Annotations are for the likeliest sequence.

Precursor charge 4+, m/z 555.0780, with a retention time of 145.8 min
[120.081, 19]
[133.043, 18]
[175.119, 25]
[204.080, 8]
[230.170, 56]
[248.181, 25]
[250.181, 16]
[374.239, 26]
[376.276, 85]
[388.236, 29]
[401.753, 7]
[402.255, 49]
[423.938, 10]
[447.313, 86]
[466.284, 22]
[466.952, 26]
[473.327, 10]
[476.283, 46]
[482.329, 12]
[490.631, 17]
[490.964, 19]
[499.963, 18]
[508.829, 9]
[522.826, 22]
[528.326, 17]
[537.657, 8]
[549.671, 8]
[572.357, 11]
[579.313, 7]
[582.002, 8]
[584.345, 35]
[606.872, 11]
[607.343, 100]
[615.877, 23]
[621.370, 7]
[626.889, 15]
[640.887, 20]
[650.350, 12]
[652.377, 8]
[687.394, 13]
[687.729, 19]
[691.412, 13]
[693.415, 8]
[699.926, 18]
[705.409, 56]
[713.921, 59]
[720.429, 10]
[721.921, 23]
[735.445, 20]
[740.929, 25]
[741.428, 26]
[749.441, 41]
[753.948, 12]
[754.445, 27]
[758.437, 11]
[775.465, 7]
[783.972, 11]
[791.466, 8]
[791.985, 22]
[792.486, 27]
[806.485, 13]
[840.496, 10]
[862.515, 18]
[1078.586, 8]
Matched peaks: y1 376.276, y2 447.313, y3 607.343, y4 720.429, y5 791.466, y11 2+ 721.921, b2 2+ 250.181, b4 775.465, b4 2+ 388.236, b10 2+ 713.921, b10 3+ 476.283, b11 2+ 749.441, b11 3+ 499.963, b12 3+ 537.657, b2-NH3 482.329, b4-NH3 758.437, b8-NH3 2+ 584.345, b9-NH3 2+ 640.887, b10-NH3 2+ 705.409, b11-NH3 2+ 740.929, int(PVRGLE) 652.377, imm F 120.081, imm C(cam) 133.043, cleaved tag 230.170, b11-NH3 2+ M+1 741.428
Likeliest peptide: [TMT6plex]-LRFEPVRGLEAIC[Carbamidomethyl]AK[TMT6plex] (secure)
Modified residues: a TMT 6/10/11-plex tag on the N-terminus, carbamidomethylation on C13 and a TMT 6/10/11-plex tag on K15
Monoisotopic mass: 2216.2869 Da
Error: -1.8 ppm
Share of listed intensity explained: 56%
From protein: Delta(24)-sterol reductase (DHCR24, Q15392)
Location: 240-254
Observed mass: 2216.283 Da

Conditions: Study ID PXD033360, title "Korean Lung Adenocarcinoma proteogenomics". Taxon: Homo sapiens. Recorded for this sample: material: lung tissue; clinical group: never-smoker lung adenocarcinoma without EGFR or ALK alteration; extract: tryptic peptides, high-pH reversed-phase fraction, global proteome; fraction: 22. Digested with trypsin. These are HCD spectra acquired on Q Exactive.